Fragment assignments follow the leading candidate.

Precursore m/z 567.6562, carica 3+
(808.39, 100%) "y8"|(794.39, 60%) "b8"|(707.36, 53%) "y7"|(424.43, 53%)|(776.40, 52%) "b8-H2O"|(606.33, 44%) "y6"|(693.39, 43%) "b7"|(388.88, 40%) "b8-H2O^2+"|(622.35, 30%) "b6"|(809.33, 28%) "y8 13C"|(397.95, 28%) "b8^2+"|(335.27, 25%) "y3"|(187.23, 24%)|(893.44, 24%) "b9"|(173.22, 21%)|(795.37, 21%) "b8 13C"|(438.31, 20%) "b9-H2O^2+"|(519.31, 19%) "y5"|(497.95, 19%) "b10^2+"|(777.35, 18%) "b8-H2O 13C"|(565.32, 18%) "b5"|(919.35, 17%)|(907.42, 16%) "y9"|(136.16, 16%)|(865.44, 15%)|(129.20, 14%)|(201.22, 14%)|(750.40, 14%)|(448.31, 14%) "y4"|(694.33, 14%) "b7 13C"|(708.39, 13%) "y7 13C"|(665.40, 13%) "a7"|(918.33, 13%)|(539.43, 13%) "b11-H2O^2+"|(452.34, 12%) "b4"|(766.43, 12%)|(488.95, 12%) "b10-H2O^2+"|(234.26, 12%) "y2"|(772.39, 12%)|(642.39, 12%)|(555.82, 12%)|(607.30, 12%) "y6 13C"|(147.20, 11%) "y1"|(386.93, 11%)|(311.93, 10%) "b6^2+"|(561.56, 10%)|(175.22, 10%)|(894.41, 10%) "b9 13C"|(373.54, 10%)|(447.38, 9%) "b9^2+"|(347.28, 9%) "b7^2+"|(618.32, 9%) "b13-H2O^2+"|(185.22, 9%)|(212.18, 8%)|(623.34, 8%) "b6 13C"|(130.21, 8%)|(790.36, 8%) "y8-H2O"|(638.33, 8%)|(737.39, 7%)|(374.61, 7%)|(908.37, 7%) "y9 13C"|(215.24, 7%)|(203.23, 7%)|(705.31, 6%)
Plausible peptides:
1. RPPTIGATVTTSALTSK	99%
Mods: none
Share of listed intensity explained: 71%
Backbone bonds with an ion: 13 of 16
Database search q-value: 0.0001
Protein: CIN85 and CD2AP related, isoform J (cindr, A0A0B4KI34)
Organism: Drosophila melanogaster
Measured neutral mass: 1699.947 Da
Order taken from the database: R1-T4

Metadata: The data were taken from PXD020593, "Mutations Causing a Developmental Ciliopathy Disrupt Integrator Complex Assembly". The study covers Drosophila melanogaster and Homo sapiens. Recorded for this sample: strain: S2. The peptides come from proteins digested with trypsin. The instrument was Orbitrap Fusion. The fragment scans are low resolution (about ±0.5 m/z).